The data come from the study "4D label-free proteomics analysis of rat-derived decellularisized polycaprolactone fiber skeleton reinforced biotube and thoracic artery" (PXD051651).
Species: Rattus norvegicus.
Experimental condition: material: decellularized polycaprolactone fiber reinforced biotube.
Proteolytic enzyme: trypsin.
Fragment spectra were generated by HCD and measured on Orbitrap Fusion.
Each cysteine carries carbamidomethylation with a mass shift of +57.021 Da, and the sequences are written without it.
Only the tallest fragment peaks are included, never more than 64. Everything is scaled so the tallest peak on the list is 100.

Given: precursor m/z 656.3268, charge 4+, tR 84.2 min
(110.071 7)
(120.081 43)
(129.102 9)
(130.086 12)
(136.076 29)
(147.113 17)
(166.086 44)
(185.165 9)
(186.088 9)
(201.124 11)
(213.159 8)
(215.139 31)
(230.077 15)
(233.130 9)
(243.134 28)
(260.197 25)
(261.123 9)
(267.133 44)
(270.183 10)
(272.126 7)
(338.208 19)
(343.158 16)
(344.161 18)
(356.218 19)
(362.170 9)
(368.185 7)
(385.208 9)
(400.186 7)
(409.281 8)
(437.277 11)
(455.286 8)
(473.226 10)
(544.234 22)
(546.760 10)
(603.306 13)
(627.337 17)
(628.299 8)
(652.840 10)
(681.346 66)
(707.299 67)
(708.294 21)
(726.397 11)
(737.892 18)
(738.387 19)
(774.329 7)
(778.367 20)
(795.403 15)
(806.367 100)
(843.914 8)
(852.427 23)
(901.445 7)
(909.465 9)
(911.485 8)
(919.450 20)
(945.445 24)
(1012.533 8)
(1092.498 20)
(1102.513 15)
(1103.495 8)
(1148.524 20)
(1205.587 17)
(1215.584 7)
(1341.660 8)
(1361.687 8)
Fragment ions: 147.113 (y1), 260.197 (y2), 945.445 (y8), 473.226 (y8(2+)), 546.760 (y9(2+)), 1205.587 (y10), 603.306 (y10(2+)), 652.840 (y11(2+)), 1361.687 (y12), 681.346 (y12(2+)), 737.892 (y13(2+)), 795.403 (y14(2+)), 852.427 (y15(2+)), 544.234 (b4), 707.299 (b5), 806.367 (b6), 919.450 (b7), 1148.524 (b9), 129.102 (y1-H2O), 130.086 (y1-NH3), 843.914 (y15-NH3(2+)), 901.445 (b7-H2O), 185.165 (int(VL-CO)), 213.159 (int(VL)), 230.077 (int(ND)), 270.183 (int(IGV)), 385.208 (int(DIGV)), 400.186 (int(NDIG)), 110.071 (imm. H), 120.081 (imm. F), 136.076 (imm. Y), 738.387 (y13(2+) isotope)
Rank 1: EREEYVLNDIGVIFHGDFNDIK
P(correct): 99%
Elemental formula: C118H176N30O38
Theoretical neutral mass: 2621.2762 Da
Intensity explained: 59%
Protein's organism: Rattus norvegicus
Precursor neutral mass: 2621.278 Da
Order not fixed by the main ion series: E1-E4, H15-D20